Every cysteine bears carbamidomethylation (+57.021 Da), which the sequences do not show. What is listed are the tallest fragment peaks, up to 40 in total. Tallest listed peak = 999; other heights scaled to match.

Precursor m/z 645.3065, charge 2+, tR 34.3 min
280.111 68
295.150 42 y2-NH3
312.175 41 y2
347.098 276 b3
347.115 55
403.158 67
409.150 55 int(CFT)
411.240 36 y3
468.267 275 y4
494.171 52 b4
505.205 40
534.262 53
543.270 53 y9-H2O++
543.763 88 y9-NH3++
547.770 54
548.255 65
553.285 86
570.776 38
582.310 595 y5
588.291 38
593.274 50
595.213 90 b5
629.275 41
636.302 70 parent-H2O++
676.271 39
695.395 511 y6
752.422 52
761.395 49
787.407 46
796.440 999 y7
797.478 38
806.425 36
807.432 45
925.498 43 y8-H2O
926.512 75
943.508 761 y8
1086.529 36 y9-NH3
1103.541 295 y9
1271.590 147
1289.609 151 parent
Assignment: DACFTLNGVHR, 0.99
Mods: only the fixed ones
Theoretical neutral mass: 1288.5983 Da
Mass error: +0.1 ppm
Matched intensity: 79%
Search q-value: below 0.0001
Observed mass: 1288.598 Da
Stretches of unproven order: D1-A2, H10-R11

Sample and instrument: The proteins had been digested by trypsin. Instrument = timsTOF Pro.